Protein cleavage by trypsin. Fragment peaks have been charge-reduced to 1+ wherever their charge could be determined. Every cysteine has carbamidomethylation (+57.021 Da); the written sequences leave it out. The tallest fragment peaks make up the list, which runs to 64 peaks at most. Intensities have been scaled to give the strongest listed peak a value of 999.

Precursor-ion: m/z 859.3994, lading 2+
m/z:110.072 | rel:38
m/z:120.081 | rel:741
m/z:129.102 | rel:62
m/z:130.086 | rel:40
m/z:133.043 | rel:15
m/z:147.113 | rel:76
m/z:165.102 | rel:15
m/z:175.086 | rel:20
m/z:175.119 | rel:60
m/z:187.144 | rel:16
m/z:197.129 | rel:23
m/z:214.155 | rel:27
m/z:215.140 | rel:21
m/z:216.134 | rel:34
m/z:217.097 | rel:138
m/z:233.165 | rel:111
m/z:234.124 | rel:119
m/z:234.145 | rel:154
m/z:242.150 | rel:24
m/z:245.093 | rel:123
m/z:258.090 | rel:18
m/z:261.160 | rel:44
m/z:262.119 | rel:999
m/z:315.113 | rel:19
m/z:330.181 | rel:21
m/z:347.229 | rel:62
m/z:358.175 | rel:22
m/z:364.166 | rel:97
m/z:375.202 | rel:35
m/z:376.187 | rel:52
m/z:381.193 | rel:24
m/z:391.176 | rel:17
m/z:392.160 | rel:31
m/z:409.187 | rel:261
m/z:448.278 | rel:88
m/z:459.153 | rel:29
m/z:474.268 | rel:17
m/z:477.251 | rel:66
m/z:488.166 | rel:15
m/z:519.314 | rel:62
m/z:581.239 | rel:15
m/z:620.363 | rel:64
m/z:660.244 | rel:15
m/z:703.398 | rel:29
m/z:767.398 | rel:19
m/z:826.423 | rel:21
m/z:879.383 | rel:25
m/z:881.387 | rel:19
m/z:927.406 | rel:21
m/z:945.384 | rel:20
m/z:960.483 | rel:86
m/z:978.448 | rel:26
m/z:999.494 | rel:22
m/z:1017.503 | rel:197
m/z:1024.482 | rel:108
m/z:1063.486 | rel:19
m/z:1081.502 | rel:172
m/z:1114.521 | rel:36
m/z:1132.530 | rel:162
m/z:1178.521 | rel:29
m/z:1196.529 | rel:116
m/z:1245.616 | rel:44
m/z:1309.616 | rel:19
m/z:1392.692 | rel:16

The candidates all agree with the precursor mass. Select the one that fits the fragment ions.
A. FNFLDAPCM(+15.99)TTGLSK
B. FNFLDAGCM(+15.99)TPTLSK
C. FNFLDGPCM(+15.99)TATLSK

Option C. b and y ions matched to peaks: 8 for A, 9 for B and 13 for C.

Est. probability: 0.99
Labelled peaks:
m/z 147.113: y1+
m/z 234.145: y2+
m/z 347.229: y3+
m/z 448.278: y4+
m/z 519.314: y5+
m/z 620.363: y6+
m/z 767.398: y7+
m/z 1024.482: y9+
m/z 1081.502: y10+
m/z 1196.529: y11+
m/z 1309.616: y12+
m/z 262.119: b2+
m/z 409.187: b3+
m/z 129.102: y1-H2O+
m/z 130.086: y1-NH3+
m/z 216.134: y2-H2O+
m/z 703.398: y7-CH4SO+
m/z 960.483: y9-CH4SO+
m/z 1017.503: y10-CH4SO+
m/z 1063.486: y10-H2O+
m/z 1132.530: y11-CH4SO+
m/z 1178.521: y11-H2O+
m/z 1245.616: y12-CH4SO+
m/z 1392.692: y13-CH4SO+
m/z 245.093: b2-NH3+
m/z 391.176: b3-H2O+
m/z 392.160: b3-NH3+
m/z 234.124: a2+
m/z 381.193: a3+
m/z 187.144: TL-CO internal
m/z 197.129: TL-H2O internal
m/z 215.140: TL internal
m/z 233.165: FL-CO internal
m/z 258.090: PC internal
m/z 261.160: FL internal
m/z 315.113: GPC internal
m/z 375.202: NFL internal
m/z 376.187: FLD internal
m/z 120.081: immonium F
m/z 133.043: immonium C(cam)